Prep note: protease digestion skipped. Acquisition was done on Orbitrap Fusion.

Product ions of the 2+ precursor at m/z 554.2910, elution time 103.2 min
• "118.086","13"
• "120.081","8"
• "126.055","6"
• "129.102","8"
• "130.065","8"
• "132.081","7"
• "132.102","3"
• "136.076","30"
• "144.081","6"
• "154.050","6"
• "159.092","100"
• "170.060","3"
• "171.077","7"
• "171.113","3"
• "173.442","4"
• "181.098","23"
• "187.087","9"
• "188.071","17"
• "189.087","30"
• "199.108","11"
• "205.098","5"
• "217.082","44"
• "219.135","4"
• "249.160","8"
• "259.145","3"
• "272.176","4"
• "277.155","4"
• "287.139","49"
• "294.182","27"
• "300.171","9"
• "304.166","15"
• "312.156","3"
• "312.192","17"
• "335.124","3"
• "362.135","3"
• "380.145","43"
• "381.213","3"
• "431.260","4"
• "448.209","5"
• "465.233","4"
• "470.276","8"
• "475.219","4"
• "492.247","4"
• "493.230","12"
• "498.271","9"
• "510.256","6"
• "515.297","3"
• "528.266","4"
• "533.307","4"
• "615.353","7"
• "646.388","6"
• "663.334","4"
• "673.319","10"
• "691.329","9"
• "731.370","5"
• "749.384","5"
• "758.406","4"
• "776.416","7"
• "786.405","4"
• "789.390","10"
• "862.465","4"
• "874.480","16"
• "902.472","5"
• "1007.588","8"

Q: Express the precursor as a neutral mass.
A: The calculation (m/z − 1.00728) × 2 returns 1106.567 Da.

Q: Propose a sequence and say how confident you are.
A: SEYLPTLWV (confident)

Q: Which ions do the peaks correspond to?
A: {"y1": 118.086, "Y immonium": 136.076, "W immonium": 159.092, "int(PT-CO)": 171.113, "int(PT-H2O)": 181.098, "a2": 189.087, "int(PT)": 199.108, "b2": 217.082, "int(YL-CO)": 249.160, "int(LW-CO)": 272.176, "int(YL)": 277.155, "int(LPT-H2O)": 294.182, "int(LW)": 300.171, "y2": 304.166, "int(LPT)": 312.192, "b3-H2O": 362.135, "b3": 380.145, "a4": 465.233, "b4-H2O": 475.219, "b4": 493.230, "int(PTLW)": 498.271, "y5": 615.353, "a6": 663.334, "b6-H2O": 673.319, "b6": 691.329, "b7-H2O": 786.405}

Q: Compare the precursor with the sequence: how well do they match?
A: The mass error is +2.4 ppm, as the calculated m/z is 554.2897.